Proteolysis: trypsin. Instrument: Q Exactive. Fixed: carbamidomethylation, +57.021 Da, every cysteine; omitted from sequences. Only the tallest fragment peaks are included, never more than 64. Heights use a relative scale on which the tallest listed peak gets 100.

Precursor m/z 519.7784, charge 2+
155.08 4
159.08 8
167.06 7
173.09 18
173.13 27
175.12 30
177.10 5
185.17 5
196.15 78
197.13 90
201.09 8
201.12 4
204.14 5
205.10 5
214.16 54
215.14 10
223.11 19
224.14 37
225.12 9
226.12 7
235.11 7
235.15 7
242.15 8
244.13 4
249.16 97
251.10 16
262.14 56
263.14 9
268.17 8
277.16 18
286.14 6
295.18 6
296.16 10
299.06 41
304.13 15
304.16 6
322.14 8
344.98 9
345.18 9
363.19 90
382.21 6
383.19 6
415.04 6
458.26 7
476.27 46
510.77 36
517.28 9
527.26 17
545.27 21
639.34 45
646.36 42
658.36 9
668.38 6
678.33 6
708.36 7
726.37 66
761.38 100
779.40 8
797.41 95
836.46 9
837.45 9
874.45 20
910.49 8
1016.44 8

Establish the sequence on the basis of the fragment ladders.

In neutral form, the 2+ precursor at m/z 519.7784 has a mass of 1037.542 Da.

Take water plus a proton (19.018) as the start and read the y series from the C-terminus:
y2 262.14: +243.12 = a gap consistent with D + K, or R + S
y3 363.19: +101.05 = T
y4 476.27: +113.08 = L/I
y5 639.34: +163.07 = Y
y6 726.37: +87.03 = S
y7 797.41: +71.04 = A
y8 910.49: +113.08 = L/I
What is left from the last y ion to MH+: 128.06 = Q

Combined: QLASYLT{243.12}. These steps give only the mass of each gap. L = Leu or Ile.

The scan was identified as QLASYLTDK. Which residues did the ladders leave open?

The gap of 243.12 is DK, calculated 243.122.
Whole peptide: calculated 1037.539 Da, measured 1037.542.

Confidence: secure
Peaks accounted for: int(AS) at 159.08; int(LT-H2O) at 197.13; a2 at 214.16; int(LT) at 215.14; int(SY-CO) at 223.11; b2-H2O at 224.14; b2-NH3 at 225.12; b2 at 242.15; y2-H2O at 244.13; int(YL-CO) at 249.16; int(SY) at 251.10; y2 at 262.14; int(YL) at 277.16; b3-H2O at 295.18; b3-NH3 at 296.16; int(ASY-H2O) at 304.13; int(ASY) at 322.14; y3-H2O at 345.18; y3 at 363.19; b4-H2O at 382.21; b4-NH3 at 383.19; y4-H2O at 458.26; y4 at 476.27; precursor-H2O 2+ at 510.77; b5-H2O at 545.27; y5 at 639.34; b6-H2O at 658.36; y6-H2O at 708.36; y6 at 726.37; y7-H2O at 779.40; y7 at 797.41; y8 at 910.49